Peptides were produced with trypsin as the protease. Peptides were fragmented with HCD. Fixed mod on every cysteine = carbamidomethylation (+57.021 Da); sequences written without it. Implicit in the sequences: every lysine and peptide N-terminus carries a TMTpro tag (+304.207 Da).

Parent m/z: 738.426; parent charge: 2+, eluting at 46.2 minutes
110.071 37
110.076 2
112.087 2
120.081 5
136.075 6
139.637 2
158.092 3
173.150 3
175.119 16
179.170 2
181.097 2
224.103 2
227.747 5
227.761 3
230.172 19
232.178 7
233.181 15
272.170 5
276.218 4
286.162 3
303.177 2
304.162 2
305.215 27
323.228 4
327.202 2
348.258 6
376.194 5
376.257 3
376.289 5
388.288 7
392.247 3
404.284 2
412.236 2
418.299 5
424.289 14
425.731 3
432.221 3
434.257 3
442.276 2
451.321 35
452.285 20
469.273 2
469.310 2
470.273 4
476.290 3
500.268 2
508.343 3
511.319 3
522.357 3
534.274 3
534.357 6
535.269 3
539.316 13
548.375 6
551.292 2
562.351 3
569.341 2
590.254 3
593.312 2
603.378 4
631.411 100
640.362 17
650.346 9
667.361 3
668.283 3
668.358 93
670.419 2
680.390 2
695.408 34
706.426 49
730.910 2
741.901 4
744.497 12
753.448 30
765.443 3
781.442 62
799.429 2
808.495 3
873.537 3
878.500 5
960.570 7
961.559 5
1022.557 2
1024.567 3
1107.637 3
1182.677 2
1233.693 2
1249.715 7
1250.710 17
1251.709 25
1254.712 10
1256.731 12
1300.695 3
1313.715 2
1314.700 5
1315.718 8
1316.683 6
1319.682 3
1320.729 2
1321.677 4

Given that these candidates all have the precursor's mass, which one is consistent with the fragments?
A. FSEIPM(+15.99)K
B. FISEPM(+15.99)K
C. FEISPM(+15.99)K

Candidate A: FSEIPM(+15.99)K. Matched b and y ions: 10 for A, 6 for B and 6 for C.

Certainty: confident
Assignments: y3-CH4SO 631.411, b3 668.358, b4 781.442, prec-CH4SO(2+) 706.426, y1 451.321, y3 695.408, a4 753.448, cleaved tag 305.215, b1 452.285, a3 640.362, a1 424.289, b2 539.316, y4-CH4SO 744.497, b3-H2O 650.346, y6-CH4SO 960.570, y2-CH4SO 534.357, imm(F) 120.081, b5 878.500, y5-CH4SO 873.537, a2 511.319, y6 1024.567, y4 808.495, y5(2+) 469.273